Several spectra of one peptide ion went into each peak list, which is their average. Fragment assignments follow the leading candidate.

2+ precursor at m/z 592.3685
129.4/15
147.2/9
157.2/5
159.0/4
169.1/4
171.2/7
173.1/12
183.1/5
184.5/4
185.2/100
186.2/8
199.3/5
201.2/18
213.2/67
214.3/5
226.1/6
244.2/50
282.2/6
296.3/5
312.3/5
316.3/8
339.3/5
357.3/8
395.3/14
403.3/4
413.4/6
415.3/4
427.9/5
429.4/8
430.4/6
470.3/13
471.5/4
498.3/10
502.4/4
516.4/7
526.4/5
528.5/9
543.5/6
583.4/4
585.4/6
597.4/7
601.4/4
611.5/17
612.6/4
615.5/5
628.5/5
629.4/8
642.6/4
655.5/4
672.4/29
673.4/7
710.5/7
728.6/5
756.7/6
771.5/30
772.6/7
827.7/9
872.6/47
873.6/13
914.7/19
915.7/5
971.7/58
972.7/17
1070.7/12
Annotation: y1 (147.2), y2 (244.2), y3 (357.3), y4 (470.3), y5 (585.4), y6 (672.4), y7 (771.5), y8 (872.6), y9 (971.7), y10 (1070.7), b2 (213.2), b3 (312.3), b4 (413.4), y2-H2O (226.1), y3-H2O (339.3), y6-NH3 (655.5), b4-H2O (395.3), a2 (185.2), precursor-H2O++ (583.4), y4 M+1 (471.5), y6 M+1 (673.4), y7 M+1 (772.6), y8 M+1 (873.6), y9 M+1 (972.7)
Best candidate: LVVTVSDLLPK [99%]
Modifications: none | Monoisotopic mass: 1182.7224 Da | Explained intensity: 64% | Cleavages seen: 10 of 10 | Order not shown by the fragments: none

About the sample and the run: Species sampled: Zea mays. Fragmented using HCD. Fragment masses are of low resolution, good to about 0.5 m/z.